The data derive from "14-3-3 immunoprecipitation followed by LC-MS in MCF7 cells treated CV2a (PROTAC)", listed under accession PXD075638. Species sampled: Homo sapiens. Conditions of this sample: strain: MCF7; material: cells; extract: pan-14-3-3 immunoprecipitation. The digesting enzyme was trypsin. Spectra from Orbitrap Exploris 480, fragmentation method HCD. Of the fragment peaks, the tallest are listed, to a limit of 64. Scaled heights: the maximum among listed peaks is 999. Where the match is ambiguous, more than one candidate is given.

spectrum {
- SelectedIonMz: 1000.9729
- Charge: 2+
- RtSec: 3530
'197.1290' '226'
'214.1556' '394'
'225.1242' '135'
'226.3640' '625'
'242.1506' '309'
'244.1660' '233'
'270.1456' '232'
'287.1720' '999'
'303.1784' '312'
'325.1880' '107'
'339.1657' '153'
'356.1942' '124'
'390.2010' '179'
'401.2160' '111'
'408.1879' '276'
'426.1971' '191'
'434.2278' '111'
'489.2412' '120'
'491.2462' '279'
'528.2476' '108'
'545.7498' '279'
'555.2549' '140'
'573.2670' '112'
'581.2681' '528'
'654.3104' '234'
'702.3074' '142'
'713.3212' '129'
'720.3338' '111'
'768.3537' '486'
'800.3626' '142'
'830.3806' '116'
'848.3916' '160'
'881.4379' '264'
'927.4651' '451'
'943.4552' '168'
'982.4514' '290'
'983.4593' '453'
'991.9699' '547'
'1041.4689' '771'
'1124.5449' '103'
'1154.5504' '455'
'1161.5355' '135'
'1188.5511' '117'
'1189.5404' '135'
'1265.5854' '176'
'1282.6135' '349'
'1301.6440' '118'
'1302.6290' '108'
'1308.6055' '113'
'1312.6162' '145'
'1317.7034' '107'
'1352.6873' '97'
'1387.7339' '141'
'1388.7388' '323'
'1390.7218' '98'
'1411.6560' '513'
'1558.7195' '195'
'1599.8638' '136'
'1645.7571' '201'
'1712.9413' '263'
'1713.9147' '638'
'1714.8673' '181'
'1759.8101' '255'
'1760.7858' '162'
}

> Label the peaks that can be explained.
a2 at 214.1556; b2-NH3 at 225.1242; b2 at 242.1506; b3-NH3 at 339.1657; b3 at 356.1942; y3 at 390.2010; b4-NH3 at 426.1971; y4 at 491.2462; b5-NH3 at 573.2670; y5 at 654.3104; b6-NH3 at 702.3074; y6 at 768.3537; y7 at 881.4379; b8-NH3 at 943.4552; precursor-H2O++ at 991.9699; y8 at 1041.4689; y9 at 1154.5504; y10-NH3 at 1265.5854; y10 at 1282.6135; y11 at 1411.6560; y12 at 1558.7195; y13 at 1645.7571; y14 at 1759.8101

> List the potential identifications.
QLNSFEQLC[Carbamidomethyl]INYTNEK
Confidence: very strong

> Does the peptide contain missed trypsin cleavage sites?
None present.